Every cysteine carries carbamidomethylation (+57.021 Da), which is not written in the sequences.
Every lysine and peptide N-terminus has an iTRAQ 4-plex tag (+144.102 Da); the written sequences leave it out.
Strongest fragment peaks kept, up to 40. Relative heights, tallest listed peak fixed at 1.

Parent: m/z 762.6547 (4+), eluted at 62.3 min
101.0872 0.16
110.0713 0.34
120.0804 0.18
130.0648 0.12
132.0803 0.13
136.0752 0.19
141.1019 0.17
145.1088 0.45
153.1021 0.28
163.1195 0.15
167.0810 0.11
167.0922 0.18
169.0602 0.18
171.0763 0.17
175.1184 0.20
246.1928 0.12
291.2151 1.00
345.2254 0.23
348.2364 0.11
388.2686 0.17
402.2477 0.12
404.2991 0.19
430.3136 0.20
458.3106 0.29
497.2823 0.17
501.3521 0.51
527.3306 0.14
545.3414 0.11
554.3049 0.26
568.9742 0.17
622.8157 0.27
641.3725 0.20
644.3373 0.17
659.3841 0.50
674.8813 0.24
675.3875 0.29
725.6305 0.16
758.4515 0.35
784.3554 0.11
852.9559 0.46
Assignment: SLLSNVEGDNAVPMQHNNRPTQPLK [90%]
PTMs: only the fixed ones
Molecular formula: C124[13C]6H215N39[15N]2O41S
Calculated monoisotopic mass: 3046.5862 Da
Error: +1.1 ppm
Intensity explained: 59%
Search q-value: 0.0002
Source protein: Carbonic anhydrase 1 (CA1, P00915)
Location: 229-253
Observed mass: 3046.590 Da
Stretches of unproven order: S1-L2, E7-V12, P13-Q15, H16-Q22
Assignments:
110.0713 imm H
145.1088 tag ion
291.2151 y1
345.2254 b2
404.2991 y2
430.3136 a3
458.3106 b3
501.3521 y3
527.3306 b4-18
545.3414 b4
568.9742 y13(3+)
641.3725 b5-18
659.3841 b5
674.8813 y10(2+)
675.3875 y10(2+) M+1
758.4515 b6
852.9559 y13(2+)

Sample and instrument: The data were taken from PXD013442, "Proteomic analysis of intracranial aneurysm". Taxonomy: Homo sapiens. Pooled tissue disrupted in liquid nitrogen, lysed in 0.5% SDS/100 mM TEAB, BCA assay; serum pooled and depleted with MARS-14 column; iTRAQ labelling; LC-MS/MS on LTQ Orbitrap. Digestion was done with trypsin. Fragmentation by HCD; spectra measured on LTQ Orbitrap.